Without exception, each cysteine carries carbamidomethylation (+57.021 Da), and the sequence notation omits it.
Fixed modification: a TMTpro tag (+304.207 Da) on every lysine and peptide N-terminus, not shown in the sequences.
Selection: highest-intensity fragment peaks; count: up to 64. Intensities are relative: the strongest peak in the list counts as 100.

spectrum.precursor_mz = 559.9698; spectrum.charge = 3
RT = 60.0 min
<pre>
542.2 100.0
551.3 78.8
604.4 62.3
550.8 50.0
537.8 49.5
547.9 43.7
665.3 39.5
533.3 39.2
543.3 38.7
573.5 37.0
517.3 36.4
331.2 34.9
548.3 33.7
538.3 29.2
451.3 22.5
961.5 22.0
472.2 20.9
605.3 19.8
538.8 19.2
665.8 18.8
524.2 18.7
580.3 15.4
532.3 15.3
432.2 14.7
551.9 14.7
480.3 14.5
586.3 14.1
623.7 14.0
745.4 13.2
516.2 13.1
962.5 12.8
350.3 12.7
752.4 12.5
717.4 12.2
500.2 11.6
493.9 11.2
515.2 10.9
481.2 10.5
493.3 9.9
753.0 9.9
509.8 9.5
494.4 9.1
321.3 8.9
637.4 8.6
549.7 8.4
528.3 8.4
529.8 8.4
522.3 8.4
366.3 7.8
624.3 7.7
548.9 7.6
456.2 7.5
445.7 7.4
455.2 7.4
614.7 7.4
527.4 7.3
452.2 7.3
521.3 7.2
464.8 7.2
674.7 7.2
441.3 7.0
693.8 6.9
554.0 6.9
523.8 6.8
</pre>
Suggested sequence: LDPDSEIATTGVR (near certain)
Molecular formula: C65[13C]7H121N17[15N]2O26; Intensity explained: 35%; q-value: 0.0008; Protein: E3 SUMO-protein ligase PIAS4 (PIAS4, Q8N2W9); Position in protein: 309-321; Measured neutral mass: 1676.888 Da; Stretches of unproven order: L1-D4, S5-E6, A8-T9, G11-V12
Explained peaks: 604.4: y6+; 537.8: b7++; 665.3: b10-H2O++; 533.3: y5+ or b2+; 573.5: y11++ or b8++; 331.2: y3+; 961.5: b6+; 605.3: y6+ isotope; 432.2: y4+; 586.3: y6-H2O+; 623.7: b9++; 745.4: b4+; 962.5: b6+ isotope; 752.4: b12++; 717.4: y7+; 515.2: b2-H2O+ or y5-H2O+; 614.7: b9-H2O++; 693.8: b11-H2O++; 554.0: precursor-H2O+++

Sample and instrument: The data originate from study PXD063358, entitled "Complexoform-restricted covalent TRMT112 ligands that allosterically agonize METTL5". The biological material was derived from Homo sapiens. Recorded for this sample: strain: Ramos; material: cells; extract: streptavidin enrichment of probe-labelled proteins (protein-directed ABPP); method: TMT multiplex, MS3, Orbitrap; multiplexed conditions: DMSO or competitors FWG-1A, FWG-1B, FWG-2A, FWG-2B (50 µM, 3 h) followed by alkyne probes FWG-3A, FWG-3B, FWG-4A, FWG-4B (10 µM, 1 h); fraction: 04. The digest was prepared with trypsin. MS/MS fragmentation: CID. Fragment masses are of low resolution, good to about 0.5 m/z.